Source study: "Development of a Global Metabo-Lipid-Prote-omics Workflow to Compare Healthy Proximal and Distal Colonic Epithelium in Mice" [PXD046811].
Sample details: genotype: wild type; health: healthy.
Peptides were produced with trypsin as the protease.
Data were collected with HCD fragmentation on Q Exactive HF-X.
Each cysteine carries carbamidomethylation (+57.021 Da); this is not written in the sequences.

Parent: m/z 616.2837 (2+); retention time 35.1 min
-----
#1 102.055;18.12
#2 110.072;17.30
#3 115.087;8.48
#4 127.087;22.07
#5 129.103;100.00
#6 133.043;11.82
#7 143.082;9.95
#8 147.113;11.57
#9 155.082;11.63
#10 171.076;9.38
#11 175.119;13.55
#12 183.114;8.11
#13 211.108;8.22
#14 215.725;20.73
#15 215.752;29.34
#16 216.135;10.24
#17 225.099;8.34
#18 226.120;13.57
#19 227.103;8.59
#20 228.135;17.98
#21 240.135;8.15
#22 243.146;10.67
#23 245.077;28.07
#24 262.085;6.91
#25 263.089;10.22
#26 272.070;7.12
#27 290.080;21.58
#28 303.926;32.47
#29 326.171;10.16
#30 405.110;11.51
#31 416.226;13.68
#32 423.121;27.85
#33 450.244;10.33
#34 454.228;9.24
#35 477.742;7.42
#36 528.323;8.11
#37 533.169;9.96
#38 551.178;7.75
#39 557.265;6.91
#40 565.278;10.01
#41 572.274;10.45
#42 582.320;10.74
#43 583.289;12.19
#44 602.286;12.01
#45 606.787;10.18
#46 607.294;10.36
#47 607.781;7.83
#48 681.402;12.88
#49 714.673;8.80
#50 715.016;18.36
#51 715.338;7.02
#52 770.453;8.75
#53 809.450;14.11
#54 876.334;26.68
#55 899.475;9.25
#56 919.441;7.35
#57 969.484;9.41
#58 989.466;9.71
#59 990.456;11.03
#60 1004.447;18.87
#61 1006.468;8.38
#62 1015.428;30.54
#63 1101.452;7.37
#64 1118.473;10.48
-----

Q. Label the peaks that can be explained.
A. 263.09 is y2+ +ED; 423.12 is y3+ +C; 551.18 is y4+ +Q; 876.33 is y7+ +PEV; 1004.45 is y8+ +K; 1118.47 is y9+ +N; 228.14 is b2+ +IN; 582.32 is b5+ +KPE; 681.40 is b6+ +V; 809.45 is b7+ +Q; 969.48 is b8+ +C; 245.08 is y2-H2O+; 405.11 is y3-H2O+; 533.17 is y4-H2O+; 1101.45 is y9-NH3+; 211.11 is b2-NH3+; 607.78 is p-NH3++; 326.17 is int(PEV); 454.23 is int(PEVQ); 102.06 is imm E; 133.04 is imm C(cam)

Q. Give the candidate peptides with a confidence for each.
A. INKPEVQCED
How sure: high

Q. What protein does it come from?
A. Mucin-2 (Muc2, Q80Z19), residues 197 to 206.

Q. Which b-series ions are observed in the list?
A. b2, b5, b6, b7 and b8.

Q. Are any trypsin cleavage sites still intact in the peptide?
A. None present.

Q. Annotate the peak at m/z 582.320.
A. The ion observed at m/z 582.320 is b5+. It represents the first 5 residues (INKPE), charge 1+.